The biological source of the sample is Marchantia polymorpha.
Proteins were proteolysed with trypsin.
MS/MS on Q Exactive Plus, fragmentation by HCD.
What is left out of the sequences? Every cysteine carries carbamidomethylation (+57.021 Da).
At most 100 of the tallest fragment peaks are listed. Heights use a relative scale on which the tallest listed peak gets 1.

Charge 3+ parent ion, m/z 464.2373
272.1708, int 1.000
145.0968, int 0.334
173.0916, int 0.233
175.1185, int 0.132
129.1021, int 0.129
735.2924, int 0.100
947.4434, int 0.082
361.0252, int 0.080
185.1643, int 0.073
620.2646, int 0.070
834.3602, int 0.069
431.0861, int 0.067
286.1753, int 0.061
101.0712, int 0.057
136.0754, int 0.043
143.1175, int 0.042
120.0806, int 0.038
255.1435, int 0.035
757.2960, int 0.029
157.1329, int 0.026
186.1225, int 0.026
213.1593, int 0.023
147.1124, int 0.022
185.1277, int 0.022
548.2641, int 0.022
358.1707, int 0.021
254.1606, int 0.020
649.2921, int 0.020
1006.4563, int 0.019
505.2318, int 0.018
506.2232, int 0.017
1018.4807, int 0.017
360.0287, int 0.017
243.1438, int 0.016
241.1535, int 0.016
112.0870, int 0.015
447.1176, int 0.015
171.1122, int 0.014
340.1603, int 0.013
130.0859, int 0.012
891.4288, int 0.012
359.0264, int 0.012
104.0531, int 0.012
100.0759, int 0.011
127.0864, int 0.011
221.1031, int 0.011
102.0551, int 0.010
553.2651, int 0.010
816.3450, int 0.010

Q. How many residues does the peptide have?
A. Number of residues: 13.

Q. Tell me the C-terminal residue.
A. Arginine (R)

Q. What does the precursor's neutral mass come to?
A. The calculation (m/z − 1.00728) × 3 returns 1389.690 Da.

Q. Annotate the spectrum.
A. y1 (175.1185), y2 (272.1708), y5 (649.2921), y8 (891.4288), y9 (1006.4563), y10++ (553.2651), b2 (173.0916), b3 (286.1753), y2-H2O (254.1606), y2-NH3 (255.1435), a2 (145.0968), internal AL-CO (157.1329), internal AL (185.1277), internal LV-CO (185.1643), internal GK (186.1225), internal LV (213.1593), internal GGK (243.1438), internal DGGK (358.1707), internal KFDD (506.2232), Imm-R-NH3 (112.0870), Imm-F (120.0806)

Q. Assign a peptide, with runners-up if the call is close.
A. TALVDGGKFDDPR
Certainty: very high, 99%

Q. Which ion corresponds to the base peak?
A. The ion observed at m/z 272.1708 is y2. It represents the last 2 residues (PR), charge 1+.

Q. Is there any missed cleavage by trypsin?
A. Yes, 1: after K8.

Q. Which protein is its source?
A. LHC-related protein (Mp_1g17030, A0AAF6AR29), residues 141 to 153; it is shared, with other genes numbering 1.

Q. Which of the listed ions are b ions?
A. b2 and b3.